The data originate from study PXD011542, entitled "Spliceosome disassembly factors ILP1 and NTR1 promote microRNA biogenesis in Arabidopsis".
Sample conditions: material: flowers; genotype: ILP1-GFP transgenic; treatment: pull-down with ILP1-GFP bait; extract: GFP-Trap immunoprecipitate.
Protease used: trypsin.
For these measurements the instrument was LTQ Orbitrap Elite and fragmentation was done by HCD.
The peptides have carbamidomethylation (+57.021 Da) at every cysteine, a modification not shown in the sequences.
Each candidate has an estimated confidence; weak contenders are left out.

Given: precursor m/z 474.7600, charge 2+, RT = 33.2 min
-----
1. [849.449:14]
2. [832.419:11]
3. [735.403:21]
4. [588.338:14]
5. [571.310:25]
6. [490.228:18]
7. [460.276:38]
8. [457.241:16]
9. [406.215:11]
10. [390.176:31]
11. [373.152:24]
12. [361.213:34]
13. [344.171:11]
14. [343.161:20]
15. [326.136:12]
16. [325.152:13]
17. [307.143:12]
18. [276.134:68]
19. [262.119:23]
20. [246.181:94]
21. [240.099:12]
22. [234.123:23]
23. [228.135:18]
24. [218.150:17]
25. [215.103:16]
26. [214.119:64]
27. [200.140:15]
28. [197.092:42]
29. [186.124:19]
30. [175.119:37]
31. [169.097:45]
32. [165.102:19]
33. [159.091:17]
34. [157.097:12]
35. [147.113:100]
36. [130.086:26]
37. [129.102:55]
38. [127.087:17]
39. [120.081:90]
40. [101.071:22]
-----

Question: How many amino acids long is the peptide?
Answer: 8 residues long.

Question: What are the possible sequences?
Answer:
  VNFQVDVK, secure

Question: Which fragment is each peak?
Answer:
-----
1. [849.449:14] y7
2. [832.419:11] y7-NH3
3. [735.403:21] y6
4. [588.338:14] y5
5. [571.310:25] y5-NH3
6. [490.228:18] int(FQVD)
7. [460.276:38] y4
8. [457.241:16] n/a
9. [406.215:11] n/a
10. [390.176:31] int(NFQ)
11. [373.152:24] n/a
12. [361.213:34] n/a
13. [344.171:11] n/a
14. [343.161:20] int(QVD)
15. [326.136:12] n/a
16. [325.152:13] n/a
17. [307.143:12] n/a
18. [276.134:68] int(FQ)
19. [262.119:23] int(NF)
20. [246.181:94] y2
21. [240.099:12] n/a
22. [234.123:23] int(NF-CO)
23. [228.135:18] int(QV)
24. [218.150:17] n/a
25. [215.103:16] int(VD)
26. [214.119:64] b2
27. [200.140:15] int(QV-CO)
28. [197.092:42] b2-NH3
29. [186.124:19] a2
30. [175.119:37] n/a
31. [169.097:45] n/a
32. [165.102:19] n/a
33. [159.091:17] n/a
34. [157.097:12] n/a
35. [147.113:100] y1
36. [130.086:26] y1-NH3
37. [129.102:55] y1-H2O
38. [127.087:17] n/a
39. [120.081:90] F immonium
40. [101.071:22] Q immonium
-----

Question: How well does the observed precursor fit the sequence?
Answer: Calculated m/z: 474.7611; error: -2.3 ppm.

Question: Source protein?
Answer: Endoribonuclease Dicer homolog 1 (DCL1, Q9SP32), residues 566 to 573 (other genes whose proteins hold it: 2).

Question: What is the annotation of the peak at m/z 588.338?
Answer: The ion at m/z 588.338 is y5, corresponding to the last 5 residues (QVDVK), charge 1+.

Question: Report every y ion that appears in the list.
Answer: y1, y2, y4, y5, y6 and y7.